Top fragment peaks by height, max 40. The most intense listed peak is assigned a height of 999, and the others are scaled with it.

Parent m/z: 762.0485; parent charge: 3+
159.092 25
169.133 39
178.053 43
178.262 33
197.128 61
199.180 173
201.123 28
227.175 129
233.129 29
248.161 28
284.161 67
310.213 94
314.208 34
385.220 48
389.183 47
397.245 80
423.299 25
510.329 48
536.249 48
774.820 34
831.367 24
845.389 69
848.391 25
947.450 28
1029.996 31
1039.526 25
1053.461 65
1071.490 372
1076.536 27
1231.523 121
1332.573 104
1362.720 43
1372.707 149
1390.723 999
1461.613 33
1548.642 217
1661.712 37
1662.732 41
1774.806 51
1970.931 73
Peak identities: [(169.13, "PV-CO internal"), (197.13, "PV internal"), (199.18, "a2"), (201.12, "LS internal"), (227.18, "b2"), (248.16, "y2"), (284.16, "SPV internal"), (310.21, "PVL internal"), (314.21, "b3"), (385.22, "y3"), (397.25, "LSPV internal"), (423.30, "PVLI internal"), (510.33, "b5"), (536.25, "y9++"), (774.82, "y13++"), (831.37, "y14++"), (845.39, "y7"), (1071.49, "y9"), (1231.52, "y10"), (1332.57, "y11"), (1461.61, "y12"), (1548.64, "y13"), (1774.81, "y15"), (1970.93, "y17")]
Peptide call: LLSPVLISETC[+57.0215]PENC[+57.0215]SVHTK
Assignment confidence: high, 99%
Not ruled out: none
Formula: C97H162N26O33S2
Theoretical neutral mass: 2283.1239 Da
Explained intensity: 55%
Protein: Scm-like with four MBT domains protein 2 (Sfmbt2, Q5DTW2)
Protein's organism: Mus musculus
Measured neutral mass: 2283.124 Da
Peptide ends: one end was not made by the enzyme
Residues whose order the peaks leave open: P4-V5, P12-E13, N14-V17, T19-K20

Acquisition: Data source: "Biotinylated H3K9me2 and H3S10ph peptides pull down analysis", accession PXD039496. organism=Mus musculus. Sample details: strain: EGFP-SSC cell line; material: spermatogonial stem cell lysate; treatment: H3K9me2 peptide bait; time: 48 h differentiation co-culture; extract: biotin-streptavidin peptide pull-down, on-bead digest. Digestion protease: trypsin. Note that the instrument was Orbitrap Fusion Lumos. Note that fragments of known charge are reported as if singly charged.